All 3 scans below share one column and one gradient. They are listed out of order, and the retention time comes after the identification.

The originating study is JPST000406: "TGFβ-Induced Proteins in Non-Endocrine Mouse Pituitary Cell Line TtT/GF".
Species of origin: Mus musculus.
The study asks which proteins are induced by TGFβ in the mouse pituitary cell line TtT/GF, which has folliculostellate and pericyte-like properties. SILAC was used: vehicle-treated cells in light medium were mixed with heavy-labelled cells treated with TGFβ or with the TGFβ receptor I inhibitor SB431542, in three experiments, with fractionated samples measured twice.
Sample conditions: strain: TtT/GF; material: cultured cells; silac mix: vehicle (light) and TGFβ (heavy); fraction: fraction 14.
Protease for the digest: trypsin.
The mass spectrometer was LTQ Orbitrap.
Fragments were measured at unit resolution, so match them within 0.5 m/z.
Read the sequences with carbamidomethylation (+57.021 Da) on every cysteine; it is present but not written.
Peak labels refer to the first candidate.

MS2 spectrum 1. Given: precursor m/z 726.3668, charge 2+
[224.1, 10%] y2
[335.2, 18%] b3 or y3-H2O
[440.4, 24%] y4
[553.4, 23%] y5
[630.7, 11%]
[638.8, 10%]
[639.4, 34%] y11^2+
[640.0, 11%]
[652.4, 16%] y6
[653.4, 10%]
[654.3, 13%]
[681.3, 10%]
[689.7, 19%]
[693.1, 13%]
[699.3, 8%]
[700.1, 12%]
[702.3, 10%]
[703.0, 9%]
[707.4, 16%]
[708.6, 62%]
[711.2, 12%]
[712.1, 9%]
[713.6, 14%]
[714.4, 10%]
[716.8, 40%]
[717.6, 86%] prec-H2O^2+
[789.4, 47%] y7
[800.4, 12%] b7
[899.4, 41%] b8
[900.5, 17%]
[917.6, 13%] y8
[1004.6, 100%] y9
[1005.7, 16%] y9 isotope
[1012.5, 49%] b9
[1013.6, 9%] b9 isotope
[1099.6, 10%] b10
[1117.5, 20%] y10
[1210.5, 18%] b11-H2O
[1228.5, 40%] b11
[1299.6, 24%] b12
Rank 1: SSCISQHVISEAK[Label:13C(6)] (prob. 0.99)
RT: 26.1 min

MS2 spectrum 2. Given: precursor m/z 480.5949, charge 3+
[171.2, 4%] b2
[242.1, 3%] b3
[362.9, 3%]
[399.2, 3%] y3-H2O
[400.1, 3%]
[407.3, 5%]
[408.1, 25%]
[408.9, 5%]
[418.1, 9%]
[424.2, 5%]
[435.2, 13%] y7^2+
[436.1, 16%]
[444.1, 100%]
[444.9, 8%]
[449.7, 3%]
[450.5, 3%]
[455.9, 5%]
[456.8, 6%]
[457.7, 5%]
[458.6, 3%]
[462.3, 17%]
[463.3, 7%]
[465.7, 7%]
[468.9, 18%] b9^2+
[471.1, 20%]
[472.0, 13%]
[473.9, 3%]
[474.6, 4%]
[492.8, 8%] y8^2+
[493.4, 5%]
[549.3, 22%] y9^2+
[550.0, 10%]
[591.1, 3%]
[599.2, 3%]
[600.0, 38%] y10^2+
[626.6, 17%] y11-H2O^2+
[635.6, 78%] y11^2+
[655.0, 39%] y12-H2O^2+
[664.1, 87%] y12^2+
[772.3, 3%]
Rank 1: LGATIDVEHSHVR[Label:13C(6)] (prob. 0.99)
RT: 26.8 min

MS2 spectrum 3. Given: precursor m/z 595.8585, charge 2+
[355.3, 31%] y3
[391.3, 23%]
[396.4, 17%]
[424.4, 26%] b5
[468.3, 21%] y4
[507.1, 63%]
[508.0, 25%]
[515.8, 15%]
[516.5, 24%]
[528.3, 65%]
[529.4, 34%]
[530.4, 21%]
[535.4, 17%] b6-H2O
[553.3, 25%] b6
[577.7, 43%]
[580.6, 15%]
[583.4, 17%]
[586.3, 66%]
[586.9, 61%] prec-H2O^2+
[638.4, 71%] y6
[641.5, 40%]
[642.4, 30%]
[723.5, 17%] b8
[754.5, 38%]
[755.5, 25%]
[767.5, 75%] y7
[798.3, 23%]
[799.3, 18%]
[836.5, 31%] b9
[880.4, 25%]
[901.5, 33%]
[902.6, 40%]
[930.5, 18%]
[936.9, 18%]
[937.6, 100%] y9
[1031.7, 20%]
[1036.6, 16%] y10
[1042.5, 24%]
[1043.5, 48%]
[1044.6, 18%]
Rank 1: GPVGLEGLLTTK[Label:13C(6)] (prob. 0.99)
RT: 66.3 min